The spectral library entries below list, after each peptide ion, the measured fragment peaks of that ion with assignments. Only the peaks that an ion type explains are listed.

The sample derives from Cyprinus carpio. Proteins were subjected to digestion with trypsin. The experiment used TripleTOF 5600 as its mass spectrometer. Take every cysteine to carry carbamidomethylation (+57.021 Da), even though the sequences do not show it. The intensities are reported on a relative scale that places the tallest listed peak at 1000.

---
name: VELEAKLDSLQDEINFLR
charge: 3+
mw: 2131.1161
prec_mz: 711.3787
MZ: [201.126,229.122,245.075,271.173,354.168,372.174,435.274,508.762,532.291,549.310,662.399,670.378,773.443,783.460,791.443,795.932,831.448,906.462,952.511,967.493,1016.516,1034.526,1098.589,1147.629,1234.652,1331.647,1349.674,1462.762]
y: [406,428,95,56,92,72,108,72,56,374,533,72,128,90,357,90,128,1000,271,90,148,559,99,185,221,74,370,260]
ann: ["a2","b2","int(DE)","y2-NH3","int(ELE-H2O)","int(ELE)","y3","y8-H2O(2+)","y4-NH3","y4","y5","b6","y6-H2O","b7","y6","y13(2+)","y14(2+)","y7","y16(2+)","b9-H2O","y8-H2O","y8","b10","y9","y10","y11-H2O","y11","y12"]
Confidence: 99%